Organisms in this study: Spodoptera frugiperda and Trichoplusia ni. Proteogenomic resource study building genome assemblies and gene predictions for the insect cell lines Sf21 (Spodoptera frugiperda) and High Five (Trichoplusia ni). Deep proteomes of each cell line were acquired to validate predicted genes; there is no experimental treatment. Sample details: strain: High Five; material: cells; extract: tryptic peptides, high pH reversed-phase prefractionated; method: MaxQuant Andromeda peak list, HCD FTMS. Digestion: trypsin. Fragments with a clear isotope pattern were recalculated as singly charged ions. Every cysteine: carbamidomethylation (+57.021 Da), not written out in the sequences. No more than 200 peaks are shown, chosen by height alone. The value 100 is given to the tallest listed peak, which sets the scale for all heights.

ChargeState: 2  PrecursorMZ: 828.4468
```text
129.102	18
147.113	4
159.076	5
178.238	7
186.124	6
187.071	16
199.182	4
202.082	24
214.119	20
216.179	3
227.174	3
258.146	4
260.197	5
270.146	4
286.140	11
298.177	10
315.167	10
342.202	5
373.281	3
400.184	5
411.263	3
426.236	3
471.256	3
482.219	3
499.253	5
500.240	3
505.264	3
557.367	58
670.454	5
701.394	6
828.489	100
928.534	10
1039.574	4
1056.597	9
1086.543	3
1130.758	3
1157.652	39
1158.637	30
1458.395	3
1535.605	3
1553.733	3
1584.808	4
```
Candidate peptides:
1) GEVNVTQEELPSLLK (99%)
Formula: C72H122N18O26
Cleavages seen: 11 of 14
Source protein: Protein bric-a-brac 1-like (LOC113507455, A0A7E5X095)
Observed mass: 1654.879 Da
Order not fixed by the main ion series: G1-E2, P11-S12
Matched peaks: y1-H2O (129.102); y1 (147.113); a2 (159.076); VN-CO internal (186.124); b2 (187.071); LL-CO internal (199.182); VN internal (214.119); LL internal (227.174); a3 (258.146); y2 (260.197); b3 (286.140); LPS internal (298.177); NVT internal (315.167); y3 (373.281); b4 (400.184); LPSL internal (411.263); a5 (471.256); b5-NH3 (482.219); b5 (499.253); QEEL internal (500.240); y5 (557.367); y6 (670.454); y8 (928.534); y9-NH3 (1039.574); y9 (1056.597); y10 (1157.652)